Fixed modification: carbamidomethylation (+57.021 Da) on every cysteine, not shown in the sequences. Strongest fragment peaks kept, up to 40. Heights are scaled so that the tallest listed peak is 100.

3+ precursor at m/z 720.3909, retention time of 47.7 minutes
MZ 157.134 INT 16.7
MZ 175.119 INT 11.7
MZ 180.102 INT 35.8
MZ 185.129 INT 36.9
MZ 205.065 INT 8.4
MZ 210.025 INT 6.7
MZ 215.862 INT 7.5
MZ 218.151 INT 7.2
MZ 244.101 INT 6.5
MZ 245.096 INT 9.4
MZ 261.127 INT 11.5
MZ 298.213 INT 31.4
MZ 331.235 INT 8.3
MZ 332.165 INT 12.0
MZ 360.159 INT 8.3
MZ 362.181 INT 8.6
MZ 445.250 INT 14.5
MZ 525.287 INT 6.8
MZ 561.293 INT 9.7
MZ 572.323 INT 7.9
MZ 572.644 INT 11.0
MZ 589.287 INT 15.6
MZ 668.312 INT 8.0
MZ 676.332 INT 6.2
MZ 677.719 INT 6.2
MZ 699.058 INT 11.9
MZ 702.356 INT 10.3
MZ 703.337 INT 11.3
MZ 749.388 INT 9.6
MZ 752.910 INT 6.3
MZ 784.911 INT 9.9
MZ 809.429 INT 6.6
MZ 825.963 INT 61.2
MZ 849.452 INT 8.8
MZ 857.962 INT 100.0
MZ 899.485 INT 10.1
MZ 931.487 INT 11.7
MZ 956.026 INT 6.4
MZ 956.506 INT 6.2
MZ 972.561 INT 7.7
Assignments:
218.151  y2
331.235  y3
809.429  y14²⁺
857.962  y15²⁺
931.487  y16²⁺
185.129  b2
298.213  b3
445.250  b4
825.963  y15-CH4SO²⁺
849.452  y15-NH3²⁺
899.485  y16-CH4SO²⁺
157.134  a2
699.058  precursor-CH4SO³⁺
245.096  int(M[Oxidation]P)
261.127  int(LM[Oxidation])
332.165  int(ALM[Oxidation])
Rank 1: IALM[Oxidation]PM[Oxidation]LQAEEDRKAVLAK - probable
PTMs: oxidation on M4 and oxidation on M6
Explained intensity: 61%
Cleavages seen: 6 of 18
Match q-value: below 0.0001
From protein: NADH dehydrogenase [ubiquinone] 1 alpha subcomplex subunit 13 (Esi_0035_0036, D7FYS9)
Location: 74-92
Species: Ectocarpus siliculosus
Precursor neutral mass: 2158.151 Da
Residues the ladder does not order: I1-A2, M6-V16, A18-K19

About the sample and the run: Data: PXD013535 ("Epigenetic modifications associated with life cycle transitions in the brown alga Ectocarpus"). Material from Ectocarpus siliculosus was analysed. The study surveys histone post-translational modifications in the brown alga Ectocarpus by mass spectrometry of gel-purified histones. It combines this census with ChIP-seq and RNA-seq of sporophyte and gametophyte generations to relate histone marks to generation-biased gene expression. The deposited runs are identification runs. Recorded for this sample: strain: Ec32; material: histones from isolated nuclei; extract: acid-extracted histones, SDS-PAGE gel band, protease digest. Enzymatic digestion was performed using trypsin. Instrument and fragmentation method: Q Exactive HF-X, HCD.